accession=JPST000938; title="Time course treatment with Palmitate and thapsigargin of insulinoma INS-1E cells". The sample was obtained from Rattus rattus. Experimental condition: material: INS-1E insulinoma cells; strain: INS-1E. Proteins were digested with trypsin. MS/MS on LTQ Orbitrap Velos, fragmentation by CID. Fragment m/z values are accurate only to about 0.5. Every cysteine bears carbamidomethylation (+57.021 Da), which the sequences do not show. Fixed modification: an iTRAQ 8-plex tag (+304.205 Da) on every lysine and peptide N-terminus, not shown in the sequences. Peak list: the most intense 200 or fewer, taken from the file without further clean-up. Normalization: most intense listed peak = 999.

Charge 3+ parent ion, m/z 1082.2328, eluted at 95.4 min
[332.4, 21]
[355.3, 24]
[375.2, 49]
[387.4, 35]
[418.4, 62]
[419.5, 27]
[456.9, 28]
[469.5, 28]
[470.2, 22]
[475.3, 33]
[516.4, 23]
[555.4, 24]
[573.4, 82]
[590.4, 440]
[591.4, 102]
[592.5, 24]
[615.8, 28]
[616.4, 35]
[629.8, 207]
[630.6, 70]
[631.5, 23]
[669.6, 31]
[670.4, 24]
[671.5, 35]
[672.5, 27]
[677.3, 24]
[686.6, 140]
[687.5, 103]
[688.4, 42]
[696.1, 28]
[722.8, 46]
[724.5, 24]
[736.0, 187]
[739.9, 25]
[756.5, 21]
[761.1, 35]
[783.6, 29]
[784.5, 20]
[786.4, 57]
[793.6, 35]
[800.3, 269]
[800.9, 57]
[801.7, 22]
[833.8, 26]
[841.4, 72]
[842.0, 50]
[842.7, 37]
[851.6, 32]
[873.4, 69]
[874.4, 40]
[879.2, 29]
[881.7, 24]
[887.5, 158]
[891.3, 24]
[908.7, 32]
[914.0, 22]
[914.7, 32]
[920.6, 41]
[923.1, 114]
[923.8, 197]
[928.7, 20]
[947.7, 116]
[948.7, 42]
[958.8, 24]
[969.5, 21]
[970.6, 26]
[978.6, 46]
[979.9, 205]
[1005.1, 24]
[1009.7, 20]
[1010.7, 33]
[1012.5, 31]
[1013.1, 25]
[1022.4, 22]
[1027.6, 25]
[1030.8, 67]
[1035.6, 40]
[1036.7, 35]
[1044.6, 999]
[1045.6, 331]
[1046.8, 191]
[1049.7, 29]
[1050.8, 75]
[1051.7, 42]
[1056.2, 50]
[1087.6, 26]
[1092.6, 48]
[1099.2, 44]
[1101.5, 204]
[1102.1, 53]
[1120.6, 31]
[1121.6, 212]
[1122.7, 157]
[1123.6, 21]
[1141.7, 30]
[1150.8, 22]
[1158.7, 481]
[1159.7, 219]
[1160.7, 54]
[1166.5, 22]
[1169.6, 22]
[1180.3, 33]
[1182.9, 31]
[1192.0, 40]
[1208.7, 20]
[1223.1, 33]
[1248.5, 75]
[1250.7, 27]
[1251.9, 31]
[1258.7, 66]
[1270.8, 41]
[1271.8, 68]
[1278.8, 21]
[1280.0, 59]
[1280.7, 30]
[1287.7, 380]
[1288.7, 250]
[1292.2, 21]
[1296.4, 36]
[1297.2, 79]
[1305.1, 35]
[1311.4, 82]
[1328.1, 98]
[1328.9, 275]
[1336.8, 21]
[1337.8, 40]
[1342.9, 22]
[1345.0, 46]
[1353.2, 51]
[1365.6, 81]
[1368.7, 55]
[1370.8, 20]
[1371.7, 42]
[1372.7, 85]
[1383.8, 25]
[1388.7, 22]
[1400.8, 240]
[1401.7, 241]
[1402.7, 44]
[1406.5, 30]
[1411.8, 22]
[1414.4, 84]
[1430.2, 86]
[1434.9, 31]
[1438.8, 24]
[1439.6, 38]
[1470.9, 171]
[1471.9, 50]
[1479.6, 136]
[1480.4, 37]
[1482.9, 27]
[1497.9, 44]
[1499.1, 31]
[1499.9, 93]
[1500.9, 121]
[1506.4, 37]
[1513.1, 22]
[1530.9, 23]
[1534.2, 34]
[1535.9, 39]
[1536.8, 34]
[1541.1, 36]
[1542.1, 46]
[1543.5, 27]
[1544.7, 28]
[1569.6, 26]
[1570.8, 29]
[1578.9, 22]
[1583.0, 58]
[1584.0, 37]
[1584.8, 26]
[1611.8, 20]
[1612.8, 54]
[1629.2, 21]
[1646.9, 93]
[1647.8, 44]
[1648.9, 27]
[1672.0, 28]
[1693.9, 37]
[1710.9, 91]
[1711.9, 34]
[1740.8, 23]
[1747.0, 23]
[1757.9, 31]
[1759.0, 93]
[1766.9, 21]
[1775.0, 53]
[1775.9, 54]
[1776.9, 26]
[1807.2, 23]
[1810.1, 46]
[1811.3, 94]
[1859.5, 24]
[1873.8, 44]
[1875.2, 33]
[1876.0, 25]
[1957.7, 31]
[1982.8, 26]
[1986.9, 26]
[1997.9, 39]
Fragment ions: y4 516.4, y5 573.4, y8 947.7, y9 1044.6, y10 1158.7, y11 1287.7, y12 1400.8, y13 1499.9, y14 1646.9, y15 1775.0, y25++ 1414.4, b1 418.4, b2 475.3, b3 590.4, b6 887.5, b8 1121.6, b9 1258.7, b9++ 629.8, b10 1371.7, b10++ 686.6, b11 1470.9, b11++ 736.0, b12++ 800.3, b14++ 923.1, b15++ 979.9, b17++ 1101.5, b22++ 1365.6, b24++ 1479.6, b3 13C 591.4, y8 13C 948.7, y9 13C 1045.6, b8 13C 1122.7, y10 13C 1159.7, y11 13C 1288.7, y12 13C 1401.7, b11 13C 1471.9, y14 13C 1647.8, y15 13C 1775.9
Call: LGDPAEYAHLVQM(+15.99)VIENPFLNGEVIR
Probability: 99%
PTMs: oxidation on M13; Calculated monoisotopic mass: 3243.6905 Da; Precursor mass error: -4.3 ppm; Matched intensity: 51%; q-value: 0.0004; Precursor neutral mass: 3243.677 Da; Residues the ladder does not order: P4-E6, Y7-A8, F19-N21, E23-V24, I25-R26